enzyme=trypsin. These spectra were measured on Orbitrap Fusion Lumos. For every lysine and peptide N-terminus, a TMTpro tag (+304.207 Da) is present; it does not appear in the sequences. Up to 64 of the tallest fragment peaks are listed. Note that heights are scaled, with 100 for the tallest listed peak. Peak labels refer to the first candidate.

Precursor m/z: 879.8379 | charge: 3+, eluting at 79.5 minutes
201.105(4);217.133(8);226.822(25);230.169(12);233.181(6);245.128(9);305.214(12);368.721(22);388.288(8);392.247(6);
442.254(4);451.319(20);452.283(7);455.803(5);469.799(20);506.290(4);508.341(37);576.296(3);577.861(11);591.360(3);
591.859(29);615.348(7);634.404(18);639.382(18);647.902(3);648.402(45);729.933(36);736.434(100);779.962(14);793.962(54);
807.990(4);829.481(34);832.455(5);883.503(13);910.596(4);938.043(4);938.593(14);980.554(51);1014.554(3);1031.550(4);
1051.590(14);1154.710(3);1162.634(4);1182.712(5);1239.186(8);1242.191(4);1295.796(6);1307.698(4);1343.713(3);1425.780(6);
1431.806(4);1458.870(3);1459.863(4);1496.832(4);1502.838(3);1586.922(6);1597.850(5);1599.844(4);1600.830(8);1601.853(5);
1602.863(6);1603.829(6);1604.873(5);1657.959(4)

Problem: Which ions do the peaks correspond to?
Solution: 451.319 = y(1) +K | 508.341 = y(2) +G | 639.382 = y(3) +M | 736.434 = y(4) +P | 368.721 = y(4)^2 | 883.503 = y(5) +F | 442.254 = y(5)^2 | 980.554 = y(6) +P | 1051.590 = y(7) +A | 1602.863 = y(11) | 392.247 = b(1) +S | 506.290 = b(2) +N | 938.593 = b(3) +K | 469.799 = b(3)^2 | 1182.712 = b(5) +PF | 591.859 = b(5)^2 | 1295.796 = b(6) +I | 648.402 = b(6)^2 | 1458.870 = b(7) +Y | 729.933 = b(7)^2 | 1586.922 = b(8) +Q | 793.962 = b(8)^2 | 1657.959 = b(9) +A | 829.481 = b(9)^2 | 1162.634 = y(8)-NH3 | 910.596 = a(3) | 1154.710 = a(5) | 217.133 = int PF-CO | 245.128 = int PF | 305.214 = tag ion | 1459.863 = b(7) 13C

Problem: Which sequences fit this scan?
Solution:
1. SNKPFIYQAPFPMGK (confidence 99%)